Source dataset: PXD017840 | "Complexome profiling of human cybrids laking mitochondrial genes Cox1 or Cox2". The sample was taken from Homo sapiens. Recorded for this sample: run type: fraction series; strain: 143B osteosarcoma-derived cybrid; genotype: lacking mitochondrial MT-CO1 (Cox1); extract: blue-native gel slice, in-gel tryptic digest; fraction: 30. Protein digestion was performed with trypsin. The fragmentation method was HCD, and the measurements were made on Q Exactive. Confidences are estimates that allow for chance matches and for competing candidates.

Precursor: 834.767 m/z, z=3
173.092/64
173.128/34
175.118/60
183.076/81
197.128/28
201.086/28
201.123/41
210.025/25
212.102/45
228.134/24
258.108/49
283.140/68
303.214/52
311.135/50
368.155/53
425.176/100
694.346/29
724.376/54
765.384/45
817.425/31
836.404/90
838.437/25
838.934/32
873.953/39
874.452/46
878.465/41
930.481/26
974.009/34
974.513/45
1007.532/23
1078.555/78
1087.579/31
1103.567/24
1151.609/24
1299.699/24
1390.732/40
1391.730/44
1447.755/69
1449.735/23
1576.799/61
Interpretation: EAGAGGLSIAVEGPSKAEIAFEDRK
Conf.: 0.99
Also possible: nothing close
Modified residues: none
Molecular formula: C108H176N30O38
Calculated monoisotopic mass: 2501.2762 Da
Bond coverage: 16 of 24
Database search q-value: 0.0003
Source protein: Filamin-C (FLNC, Q14315)
Residues: 2341-2365
Species: Homo sapiens
Stretches of unproven order: E1-A2, G5-L7, P14-K16, F21-D23, R24-K25
Peak labels: 173.092 [a2], 173.128 [internal LS-CO], 183.076 [b2-H2O], 201.086 [b2], 201.123 [internal LS], 228.134 [internal GGL], 258.108 [b3], 303.214 [y2], 311.135 [b4-H2O], 368.155 [b5-H2O], 425.176 [b6-H2O], 694.346 [y5], 724.376 [y13++], 765.384 [y6], 838.437 [y15++], 838.934 [y15++ 13C], 873.953 [y16++], 874.452 [y16++ 13C], 878.465 [y7], 930.481 [y17++], 974.009 [y18++], 974.513 [y18++ 13C], 1007.532 [y8], 1078.555 [y9], 1087.579 [y21++], 1151.609 [y23++], 1390.732 [y12], 1391.730 [y12 13C], 1447.755 [y13], 1576.799 [y14]